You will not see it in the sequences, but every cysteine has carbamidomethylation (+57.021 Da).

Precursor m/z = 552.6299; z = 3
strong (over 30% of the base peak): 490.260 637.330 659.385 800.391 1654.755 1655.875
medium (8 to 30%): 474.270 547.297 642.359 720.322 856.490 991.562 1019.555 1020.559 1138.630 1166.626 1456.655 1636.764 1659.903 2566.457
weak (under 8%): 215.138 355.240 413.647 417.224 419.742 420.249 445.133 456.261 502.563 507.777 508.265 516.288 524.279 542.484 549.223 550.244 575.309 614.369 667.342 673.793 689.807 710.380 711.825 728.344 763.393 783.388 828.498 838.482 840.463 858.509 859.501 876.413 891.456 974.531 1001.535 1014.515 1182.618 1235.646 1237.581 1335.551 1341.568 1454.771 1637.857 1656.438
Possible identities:
#1 KPFTPAK(+86.04)YFSIDR (confidence 0.40)
Ion assignments:
b7-18^2+	419.74
b4-18	456.26
b4	474.27
y4	490.26
y5	637.33
b6	642.36
y6	800.39
a7	828.50
b7-18	838.48
b7	856.49
a8	991.56
b8-18	1001.54
y7	1014.52
b8	1019.56
b8 isotope	1020.56
a9	1138.63
b9	1166.63
y9	1182.62
b10-18	1235.65
precursor	1655.88

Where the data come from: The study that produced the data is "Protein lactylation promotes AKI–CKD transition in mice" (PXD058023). This sample is of Mus musculus origin. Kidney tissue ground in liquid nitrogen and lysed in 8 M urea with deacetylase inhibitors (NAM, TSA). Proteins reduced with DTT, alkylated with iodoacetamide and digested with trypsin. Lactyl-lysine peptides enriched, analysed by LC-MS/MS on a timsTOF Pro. Experimental condition: material: kidney. The protease used was trypsin. The spectra were recorded on timsTOF Pro. Fragments with a clear isotope pattern were recalculated as singly charged ions.